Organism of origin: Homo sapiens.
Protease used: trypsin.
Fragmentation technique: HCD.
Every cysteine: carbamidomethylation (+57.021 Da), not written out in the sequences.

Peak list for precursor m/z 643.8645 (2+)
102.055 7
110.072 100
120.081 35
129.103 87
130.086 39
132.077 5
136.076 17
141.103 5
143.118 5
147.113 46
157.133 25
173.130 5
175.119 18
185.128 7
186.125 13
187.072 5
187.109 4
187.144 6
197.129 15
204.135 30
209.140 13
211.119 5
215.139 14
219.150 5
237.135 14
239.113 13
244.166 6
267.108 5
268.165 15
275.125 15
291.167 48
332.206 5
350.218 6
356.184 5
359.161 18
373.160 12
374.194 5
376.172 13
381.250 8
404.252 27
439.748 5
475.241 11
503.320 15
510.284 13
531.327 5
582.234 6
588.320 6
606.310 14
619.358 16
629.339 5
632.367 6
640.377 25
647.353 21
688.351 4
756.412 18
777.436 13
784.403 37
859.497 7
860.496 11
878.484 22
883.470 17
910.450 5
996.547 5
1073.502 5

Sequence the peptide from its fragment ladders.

Neutral precursor mass: 1285.714 Da, from m/z 643.8645 at charge 2+.

y ions: C-terminus first, starting mass water plus a proton (19.018):
y1 147.113: +128.095 = K
y2 204.135: +57.022 = G
y3 291.167: +87.032 = S
y4 404.252: +113.085 = L/I
y5 503.320: +99.068 = V
y6 640.377: +137.057 = H
y7 777.436: +137.059 = H
y8 878.484: +101.048 = T
What is left from the last y ion to MH+: 408.24 = an open gap

b series from the N-terminal end, starting value H+ (1.007):
b(n) 510.284: +509.277 = an open gap
b(n) 647.353: +137.069 = H
b(n) 784.403: +137.050 = H
b(n) 883.470: +99.067 = V
b(n) 996.547: +113.077 = L/I
Interval from the last b ion to the full peptide (MH+ less H2O): 272.16 = an open gap

Putting the steps together: (408.24 Da)THHVLSGK. This is not a full sequence. L = Leu or Ile.

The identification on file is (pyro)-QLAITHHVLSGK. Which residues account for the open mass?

408.24: (pyro)-QLAI, 408.237 by calculation
Calculated mass 1285.714 Da; observed 1285.714 Da.

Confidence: near certain, 99%
Assigned peaks: immonium H = 110.072; y1-H2O = 129.103; y1-NH3 = 130.086; y1 = 147.113; internal-LA-CO = 157.133; internal-LA = 185.128; y2-H2O = 186.125; y2-NH3 = 187.109; internal-IT-CO = 187.144; a2 = 197.129; y2 = 204.135; internal-HV-CO = 209.140; internal-TH-CO = 211.119; internal-IT = 215.139; internal-HV = 237.135; internal-TH = 239.113; a3 = 268.165; internal-HH = 275.125; y3 = 291.167; internal-HVL = 350.218; internal-HHV = 374.194; internal-THH = 376.172; y4 = 404.252; y8 2+ = 439.748; internal-THHV = 475.241; y5 = 503.320; b5 = 510.284; a6 = 619.358; b6-H2O = 629.339; y6 = 640.377; b6 = 647.353; a7 = 756.412; y7 = 777.436; b7 = 784.403; y8 = 878.484; b8 = 883.470; b9 = 996.547